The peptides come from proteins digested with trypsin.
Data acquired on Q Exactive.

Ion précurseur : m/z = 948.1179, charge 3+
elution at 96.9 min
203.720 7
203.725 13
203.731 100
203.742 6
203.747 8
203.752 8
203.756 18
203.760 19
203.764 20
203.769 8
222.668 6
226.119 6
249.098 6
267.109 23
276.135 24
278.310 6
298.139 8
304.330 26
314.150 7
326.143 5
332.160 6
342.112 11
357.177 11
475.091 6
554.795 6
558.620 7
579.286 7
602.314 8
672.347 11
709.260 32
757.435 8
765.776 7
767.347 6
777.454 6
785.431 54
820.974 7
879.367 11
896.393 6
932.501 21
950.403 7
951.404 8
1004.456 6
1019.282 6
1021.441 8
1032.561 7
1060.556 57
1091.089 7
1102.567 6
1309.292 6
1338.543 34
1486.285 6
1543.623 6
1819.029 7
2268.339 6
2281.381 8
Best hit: FRAPEALFQPSFLGMEAAGIHETC[+57.0215]Y (good)
Explained intensity: 39%; Bonds covered: 10 of 24; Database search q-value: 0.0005; Measured neutral mass: 2841.332 Da; Order not shown by the fragments: F1-A6, P10-L13, G14-E16, G19-I20, H21-T23, C24-Y25
Fragment ions:
* 1060.556 = b9
* 785.431 = b7
* 1338.543 = y12
* 709.260 = y5
* 932.501 = b8
* 672.347 = b6
* 879.367 = y7
* 342.112 = y2
* 1021.441 = y9
* 298.139 = internal APE
* 951.404 = y8 M+1
* 757.435 = a7
* 1032.561 = a9
* 314.150 = internal PSF-H2O
* 950.403 = y8
* 332.160 = internal PSF